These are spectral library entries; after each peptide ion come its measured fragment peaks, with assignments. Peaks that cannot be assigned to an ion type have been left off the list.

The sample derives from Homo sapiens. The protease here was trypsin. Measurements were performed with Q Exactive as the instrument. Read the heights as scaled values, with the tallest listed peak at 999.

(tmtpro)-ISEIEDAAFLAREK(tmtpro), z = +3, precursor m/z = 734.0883
mz: 305.214, int: 292 = intact tag
mz: 390.302, int: 276 = a1
mz: 418.299, int: 860 = b1
mz: 451.317, int: 715 = y1
mz: 505.330, int: 144 = b2
mz: 580.362, int: 270 = y2
mz: 605.366, int: 284 = y8++
mz: 634.372, int: 300 = b3
mz: 719.437, int: 109 = y3-NH3
mz: 747.456, int: 221 = b4
mz: 807.501, int: 118 = y4
mz: 876.499, int: 205 = b5
mz: 891.980, int: 276 = y13++
mz: 903.555, int: 246 = y5-NH3
mz: 991.524, int: 999 = b6
mz: 1133.594, int: 508 = b8
mz: 1209.726, int: 708 = y8
Chance of being right: 0.99